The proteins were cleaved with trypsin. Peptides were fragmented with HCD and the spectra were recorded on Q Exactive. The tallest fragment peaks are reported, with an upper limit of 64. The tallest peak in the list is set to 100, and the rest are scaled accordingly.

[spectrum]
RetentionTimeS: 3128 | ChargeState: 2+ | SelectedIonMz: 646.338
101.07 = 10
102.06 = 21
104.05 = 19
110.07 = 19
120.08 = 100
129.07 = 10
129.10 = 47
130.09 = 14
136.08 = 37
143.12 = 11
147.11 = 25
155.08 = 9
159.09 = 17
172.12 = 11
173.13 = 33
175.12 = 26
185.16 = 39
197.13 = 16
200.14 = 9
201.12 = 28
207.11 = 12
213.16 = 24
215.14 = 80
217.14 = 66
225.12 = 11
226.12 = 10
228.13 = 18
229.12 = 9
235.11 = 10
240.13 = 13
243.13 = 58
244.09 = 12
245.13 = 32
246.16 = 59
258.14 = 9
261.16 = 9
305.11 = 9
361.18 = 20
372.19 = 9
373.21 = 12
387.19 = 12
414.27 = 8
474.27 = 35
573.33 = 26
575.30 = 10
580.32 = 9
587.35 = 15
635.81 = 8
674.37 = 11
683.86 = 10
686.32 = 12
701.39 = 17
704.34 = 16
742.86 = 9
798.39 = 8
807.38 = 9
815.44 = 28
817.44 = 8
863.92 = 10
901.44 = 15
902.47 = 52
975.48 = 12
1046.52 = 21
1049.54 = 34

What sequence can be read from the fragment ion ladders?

The precursor is at m/z 646.338, its charge is 2+, and its neutral mass is 1290.661 Da.

y ladder from the C-terminus, baseline water + proton = 19.018:
y1 175.12: +156.10 = R
y2 246.16: +71.04 = A
y3 361.18: +115.02 = D
y4 474.27: +113.09 = L/I
y5 587.35: +113.08 = L/I
y6 701.39: +114.04 = N
y7 815.44: +114.05 = N
y8 902.47: +87.03 = S
y9 1049.54: +147.07 = F
From: last y ion; to: whole peptide (MH+); difference: 242.13 = a gap consistent with E + L/I, or K + N

b ladder (N-terminus first), start = proton (1.007):
b2 243.13: +242.12 = a gap consistent with E + L/I, or K + N
b(n) 1046.52: +803.39 = a gap (residues unknown)
(MH+ - H2O) less the final b ion: 227.14 = a gap consistent with A + R, or L/I + N, or Q + V

Partial sequence: <gap 242.12>FSNNLLDAR. L stands for leucine or isoleucine, which have the same mass.

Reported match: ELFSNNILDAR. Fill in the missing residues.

242.12 = EL (calculated 242.127)
The whole peptide comes to 1290.657 Da, against 1290.661 measured.

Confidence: 0.99
Peak assignments: 175.12 is y1, 246.16 is y2, 361.18 is y3, 474.27 is y4, 587.35 is y5, 701.39 is y6, 815.44 is y7, 902.47 is y8, 1049.54 is y9, 243.13 is b2, 1046.52 is b9, 225.12 is b2-H2O, 372.19 is b3-H2O, 102.06 is a1, 215.14 is a2, 200.14 is NI-CO internal, 201.12 is LD-CO internal, 207.11 is FS-CO internal, 228.13 is NI internal, 229.12 is LD internal, 235.11 is FS internal, 120.08 is F immonium